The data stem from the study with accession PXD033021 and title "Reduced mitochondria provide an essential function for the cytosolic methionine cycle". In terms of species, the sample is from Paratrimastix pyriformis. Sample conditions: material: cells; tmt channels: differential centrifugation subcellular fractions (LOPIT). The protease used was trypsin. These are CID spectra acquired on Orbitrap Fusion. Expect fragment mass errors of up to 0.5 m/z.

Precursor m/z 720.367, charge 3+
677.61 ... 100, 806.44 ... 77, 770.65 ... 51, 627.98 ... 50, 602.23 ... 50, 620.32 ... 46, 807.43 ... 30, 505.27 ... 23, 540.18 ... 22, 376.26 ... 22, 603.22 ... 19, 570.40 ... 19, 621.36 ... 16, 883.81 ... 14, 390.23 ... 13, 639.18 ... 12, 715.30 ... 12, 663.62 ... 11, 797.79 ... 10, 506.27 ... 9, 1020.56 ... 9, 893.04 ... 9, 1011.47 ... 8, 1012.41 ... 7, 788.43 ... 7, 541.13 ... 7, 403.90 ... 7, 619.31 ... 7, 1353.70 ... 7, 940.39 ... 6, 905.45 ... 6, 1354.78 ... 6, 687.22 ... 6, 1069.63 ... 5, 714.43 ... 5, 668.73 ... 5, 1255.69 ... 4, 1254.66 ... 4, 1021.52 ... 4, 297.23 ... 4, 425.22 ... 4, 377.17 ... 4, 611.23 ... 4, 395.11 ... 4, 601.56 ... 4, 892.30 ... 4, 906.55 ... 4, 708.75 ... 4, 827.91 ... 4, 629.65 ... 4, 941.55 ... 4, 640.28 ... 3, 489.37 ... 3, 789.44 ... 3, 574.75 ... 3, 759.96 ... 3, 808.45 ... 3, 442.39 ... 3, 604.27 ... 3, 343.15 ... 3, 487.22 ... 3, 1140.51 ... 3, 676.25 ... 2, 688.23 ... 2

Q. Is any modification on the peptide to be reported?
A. Yes. Modification(s): a TMT 6/10/11-plex tag on the N-terminus, carbamidomethylation on C1 and a TMT 6/10/11-plex tag on K14.

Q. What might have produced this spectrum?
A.
#1 [TMT6plex]-C[Carbamidomethyl]PDLPAQQDVWDEK[TMT6plex] [very strong, 99%]

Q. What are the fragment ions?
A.
* 376.26 = y1
* 377.17 = y1+i
* 390.23 = b1
* 487.22 = b2
* 505.27 = y2
* 570.40 = b8²⁺
* 574.75 = y7²⁺
* 602.23 = b3
* 603.22 = b3+i
* 620.32 = y3
* 621.36 = y3+i
* 627.98 = b9²⁺
* 639.18 = y8²⁺
* 677.61 = b10²⁺
* 715.30 = b4
* 770.65 = b11²⁺
* 788.43 = y4-H2O
* 806.44 = y4
* 807.43 = y4+i
* 892.30 = b13²⁺
* 905.45 = y5
* 906.55 = y5+i
* 1011.47 = b7
* 1020.56 = y6
* 1021.52 = y6+i
* 1254.66 = b9
* 1353.70 = b10
* 1354.78 = b10+i

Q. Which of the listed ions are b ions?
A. b1, b2, b3, b4, b7, b8, b9, b10, b11 and b13.

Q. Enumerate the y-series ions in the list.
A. y1, y2, y3, y4, y5, y6, y7 and y8.

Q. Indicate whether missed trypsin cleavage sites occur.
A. Zero missed sites.

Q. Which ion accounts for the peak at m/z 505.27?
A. The signal at m/z 505.27 corresponds to y2, namely the last 2 residues (EK), charge 1+.